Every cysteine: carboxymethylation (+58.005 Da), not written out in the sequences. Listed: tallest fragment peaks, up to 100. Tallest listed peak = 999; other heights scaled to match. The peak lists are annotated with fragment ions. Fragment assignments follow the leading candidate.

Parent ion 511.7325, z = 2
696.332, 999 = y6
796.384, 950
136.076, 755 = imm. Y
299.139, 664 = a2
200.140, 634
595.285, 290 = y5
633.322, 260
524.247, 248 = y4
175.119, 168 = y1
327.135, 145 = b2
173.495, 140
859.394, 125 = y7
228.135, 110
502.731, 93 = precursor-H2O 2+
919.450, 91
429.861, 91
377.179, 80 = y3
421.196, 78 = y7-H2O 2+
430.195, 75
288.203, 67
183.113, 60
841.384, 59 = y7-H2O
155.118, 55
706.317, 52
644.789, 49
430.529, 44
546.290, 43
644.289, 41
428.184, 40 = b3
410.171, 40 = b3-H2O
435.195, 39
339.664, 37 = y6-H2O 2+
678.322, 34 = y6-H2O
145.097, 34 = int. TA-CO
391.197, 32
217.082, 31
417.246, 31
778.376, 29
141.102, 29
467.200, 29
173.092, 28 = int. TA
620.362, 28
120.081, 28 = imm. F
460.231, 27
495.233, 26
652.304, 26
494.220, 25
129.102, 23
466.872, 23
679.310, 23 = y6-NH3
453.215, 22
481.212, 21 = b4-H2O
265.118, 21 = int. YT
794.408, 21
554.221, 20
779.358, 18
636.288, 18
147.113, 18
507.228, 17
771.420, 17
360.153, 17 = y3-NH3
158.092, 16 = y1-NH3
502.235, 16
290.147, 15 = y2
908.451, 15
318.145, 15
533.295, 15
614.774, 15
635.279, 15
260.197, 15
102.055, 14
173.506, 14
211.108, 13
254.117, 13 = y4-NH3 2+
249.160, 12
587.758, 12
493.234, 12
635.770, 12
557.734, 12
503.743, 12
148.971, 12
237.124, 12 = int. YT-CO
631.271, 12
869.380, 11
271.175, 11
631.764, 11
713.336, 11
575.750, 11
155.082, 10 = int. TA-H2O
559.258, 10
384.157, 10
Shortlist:
#1 YYTAFSDR, 0.99
Mods: none; Chemical formula: C47H63N11O15; Calculated mass: 1021.4505 Da; Backbone bonds with an ion: 7 of 7; Residues whose order the peaks leave open: none
Looks chimeric with: NIYSEELR, charge 2, m/z 512.26; its peaks: 228.135: b2, 288.203: y2, 391.197: b3, 417.246: y3, 546.290: y4, 633.322: y5, 796.384: y6

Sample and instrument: Sample species: Sus scrofa. The sample: material: vocal fold; treatment: decellularized. The enzyme used for digestion was trypsin. Acquired on Orbitrap Fusion.